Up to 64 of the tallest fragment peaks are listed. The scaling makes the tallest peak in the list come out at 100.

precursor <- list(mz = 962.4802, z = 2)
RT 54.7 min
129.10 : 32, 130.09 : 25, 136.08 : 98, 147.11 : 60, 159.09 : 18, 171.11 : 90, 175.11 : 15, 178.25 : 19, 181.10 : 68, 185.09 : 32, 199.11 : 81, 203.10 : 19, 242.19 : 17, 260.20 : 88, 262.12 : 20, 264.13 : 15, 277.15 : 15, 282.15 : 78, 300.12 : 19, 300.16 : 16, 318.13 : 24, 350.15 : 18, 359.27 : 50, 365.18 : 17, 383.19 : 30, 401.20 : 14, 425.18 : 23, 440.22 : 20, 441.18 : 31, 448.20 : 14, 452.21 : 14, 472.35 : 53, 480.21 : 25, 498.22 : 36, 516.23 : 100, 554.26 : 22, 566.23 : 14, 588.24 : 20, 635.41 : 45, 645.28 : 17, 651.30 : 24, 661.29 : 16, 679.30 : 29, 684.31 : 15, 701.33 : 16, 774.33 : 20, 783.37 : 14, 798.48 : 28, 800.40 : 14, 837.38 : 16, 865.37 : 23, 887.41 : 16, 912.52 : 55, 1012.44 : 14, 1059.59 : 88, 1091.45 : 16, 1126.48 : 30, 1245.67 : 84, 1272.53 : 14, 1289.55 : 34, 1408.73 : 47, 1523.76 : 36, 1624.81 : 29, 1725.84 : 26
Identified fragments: 147.11 is y1, 260.20 is y2, 359.27 is y3, 472.35 is y4, 635.41 is y5, 798.48 is y6, 912.52 is y7, 1059.59 is y8, 1245.67 is y9, 1408.73 is y10, 1523.76 is y11, 1624.81 is y12, 1725.84 is y13, 199.11 is b2, 300.16 is b3, 401.20 is b4, 516.23 is b5, 679.30 is b6, 865.37 is b7, 1012.44 is b8, 1126.48 is b9, 1289.55 is b10, 129.10 is y1-H2O, 130.09 is y1-NH3, 242.19 is y2-H2O, 181.10 is b2-H2O, 282.15 is b3-H2O, 383.19 is b4-H2O, 498.22 is b5-H2O, 661.29 is b6-H2O, 1272.53 is b10-NH3, 171.11 is a2, 651.30 is a6, 837.38 is a7, 175.11 is internal TT-CO, 185.09 is internal TT-H2O, 203.10 is internal TT, 262.12 is internal FN, 277.15 is internal YL, 300.12 is internal TTD-H2O, 318.13 is internal TTD, 350.15 is internal YW, 425.18 is internal FNY, 440.22 is internal YYL, 441.18 is internal NYY, 448.20 is internal WFN, 554.26 is internal NYYL, 566.23 is internal TDYW, 588.24 is internal FNYY, 136.08 is Imm-Y, 159.09 is Imm-W
Rank 1: PTTTDYWFNYYLVLK (almost certain, 99%)
Modified residues: none | Precursor mass error: +0.2 ppm | Intensity explained: 90% | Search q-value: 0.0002 | Order not fixed by the main ion series: P1-T2

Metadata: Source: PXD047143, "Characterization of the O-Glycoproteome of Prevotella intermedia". Sample species: Prevotella intermedia ATCC 25611 = DSM 20706. Recorded for this sample: strain: ATCC 25611. Cleavage enzyme: trypsin. Instrument of acquisition: Orbitrap Fusion Lumos.